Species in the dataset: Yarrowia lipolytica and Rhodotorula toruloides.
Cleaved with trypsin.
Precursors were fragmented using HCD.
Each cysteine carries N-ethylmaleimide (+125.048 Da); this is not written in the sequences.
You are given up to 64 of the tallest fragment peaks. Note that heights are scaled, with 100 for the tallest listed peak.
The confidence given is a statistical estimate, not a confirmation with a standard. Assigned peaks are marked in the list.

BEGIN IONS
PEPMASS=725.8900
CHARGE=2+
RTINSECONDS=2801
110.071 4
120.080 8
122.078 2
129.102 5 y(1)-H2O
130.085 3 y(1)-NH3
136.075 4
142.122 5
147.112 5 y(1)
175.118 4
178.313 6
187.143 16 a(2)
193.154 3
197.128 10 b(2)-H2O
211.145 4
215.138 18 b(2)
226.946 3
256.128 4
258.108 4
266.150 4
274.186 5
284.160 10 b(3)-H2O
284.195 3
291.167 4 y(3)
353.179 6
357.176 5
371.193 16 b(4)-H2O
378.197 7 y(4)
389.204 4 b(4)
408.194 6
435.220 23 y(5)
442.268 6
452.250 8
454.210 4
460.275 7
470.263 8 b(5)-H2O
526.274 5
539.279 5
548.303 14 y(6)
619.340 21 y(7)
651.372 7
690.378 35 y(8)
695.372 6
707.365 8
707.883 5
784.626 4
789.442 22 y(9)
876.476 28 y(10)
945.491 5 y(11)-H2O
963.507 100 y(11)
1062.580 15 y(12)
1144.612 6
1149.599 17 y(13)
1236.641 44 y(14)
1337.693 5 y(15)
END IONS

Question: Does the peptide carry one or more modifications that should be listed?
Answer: No.

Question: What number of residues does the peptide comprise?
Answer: It contains 16 residues.

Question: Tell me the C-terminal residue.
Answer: Lysine, K.

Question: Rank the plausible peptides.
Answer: {"LTSSVSSVAALGSGSK": "confident, 99%"}

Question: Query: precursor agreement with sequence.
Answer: With a calculated m/z of 725.8910, the error comes to -1.4 ppm.

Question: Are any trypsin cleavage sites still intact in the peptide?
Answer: No site was missed.